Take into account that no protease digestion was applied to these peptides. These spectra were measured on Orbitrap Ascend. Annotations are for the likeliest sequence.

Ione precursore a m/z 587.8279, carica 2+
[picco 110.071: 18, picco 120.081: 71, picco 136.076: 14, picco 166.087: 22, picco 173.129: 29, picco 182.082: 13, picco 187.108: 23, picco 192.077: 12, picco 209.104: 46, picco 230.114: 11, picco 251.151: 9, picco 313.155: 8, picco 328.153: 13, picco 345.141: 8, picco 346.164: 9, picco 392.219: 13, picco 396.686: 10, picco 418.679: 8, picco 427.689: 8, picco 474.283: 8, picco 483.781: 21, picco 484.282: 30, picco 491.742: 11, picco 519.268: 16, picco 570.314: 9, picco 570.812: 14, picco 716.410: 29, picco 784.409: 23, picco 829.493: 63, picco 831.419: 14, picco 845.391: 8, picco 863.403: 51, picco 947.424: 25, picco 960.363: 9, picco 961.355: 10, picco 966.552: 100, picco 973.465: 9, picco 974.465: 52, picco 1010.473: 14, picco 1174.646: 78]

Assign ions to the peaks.
474.283 -> y3 +WRL | 716.410 -> y5 +EL | 829.493 -> y6 +L | 966.552 -> y7 +H | 483.781 -> y7(2+) | 209.104 -> b2 +AH | 346.164 -> b3 +H | 328.153 -> b3-H2O | 1174.646 -> precursor | 110.071 -> imm. H

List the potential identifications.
{"AHHLELWRL": "99%"}
Further peaks fit a co-eluting peptide: TQDPHVNAFF (2+, m/z 588.28): 166.087 -> y1 | 230.114 -> b2 | 313.155 -> y2 | 345.141 -> b3 | 831.419 -> y7 | 863.403 -> b8 | 1010.473 -> b9